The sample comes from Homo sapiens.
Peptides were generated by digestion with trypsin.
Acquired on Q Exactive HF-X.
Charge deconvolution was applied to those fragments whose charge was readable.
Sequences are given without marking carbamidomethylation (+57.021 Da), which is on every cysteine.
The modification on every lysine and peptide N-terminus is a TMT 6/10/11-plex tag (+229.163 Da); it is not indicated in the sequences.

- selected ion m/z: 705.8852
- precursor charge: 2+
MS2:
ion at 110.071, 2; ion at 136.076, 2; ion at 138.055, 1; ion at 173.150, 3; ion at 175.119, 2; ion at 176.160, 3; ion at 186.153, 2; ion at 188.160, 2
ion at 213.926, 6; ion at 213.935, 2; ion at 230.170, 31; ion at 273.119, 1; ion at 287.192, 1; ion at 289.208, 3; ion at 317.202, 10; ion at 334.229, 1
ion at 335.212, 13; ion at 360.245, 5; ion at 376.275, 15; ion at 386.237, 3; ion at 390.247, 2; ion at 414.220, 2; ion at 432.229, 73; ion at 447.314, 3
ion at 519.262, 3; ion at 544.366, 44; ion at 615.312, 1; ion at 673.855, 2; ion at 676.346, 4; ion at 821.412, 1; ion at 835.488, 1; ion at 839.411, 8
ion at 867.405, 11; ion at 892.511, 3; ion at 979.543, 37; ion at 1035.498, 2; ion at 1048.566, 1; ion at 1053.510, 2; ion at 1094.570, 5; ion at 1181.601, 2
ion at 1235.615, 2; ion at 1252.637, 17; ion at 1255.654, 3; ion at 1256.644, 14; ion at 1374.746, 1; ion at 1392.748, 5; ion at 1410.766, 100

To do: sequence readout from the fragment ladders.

The precursor ion (m/z 705.8852, charge 2+) has a neutral mass of 1409.756 Da.

Starting from water plus a proton (19.018), the y series reads from the C-terminus:
y1 376.275: +357.257 = K(+229.16)
y2 447.314: +71.039 = A
y3 544.366: +97.052 = P
y5 835.488: +291.122 = a gap consistent with Q + Y
y6 892.511: +57.023 = G
y7 979.543: +87.032 = S
y8 1094.570: +115.027 = perhaps D
Whole peptide (MH+) minus the last y ion: 316.19 = S with the terminal +229.16

b ladder (N-terminus first), start = proton (1.007):
b1 317.202: +316.195 = S with the terminal +229.16
b2 432.229: +115.027 = perhaps D
b3 519.262: +87.033 = S
b ion 867.405: +348.143 = a gap, not read here
b ion 1035.498: +168.093 = a gap consistent with A + P
What remains between the final b ion and the whole peptide (MH+, less water)? 357.25 = K(+229.16)

Reading, N- to C-terminus: S<115.027>SG<291.122>PAK (unresolved stretches are given as masses).

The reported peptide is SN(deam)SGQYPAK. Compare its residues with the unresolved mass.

N(deam) weighs 115.027, for the gap of 115.027.
QY weighs 291.122, for the gap of 291.122.
The whole peptide comes to 1409.756 Da, against 1409.756 measured.

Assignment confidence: 99%
Marked peaks: 1410.766 prec; 432.229 b2; 544.366 y3; 979.543 y7; 230.170 intact tag; 376.275 y1; 867.405 b6; 317.202 b1; 839.411 a6; 1094.570 y8; 519.262 b3; 289.208 a1; 447.314 y2; 892.511 y6; 1035.498 b8; 414.220 b2-H2O; 136.076 Y immonium; 273.119 SGQ internal; 835.488 y5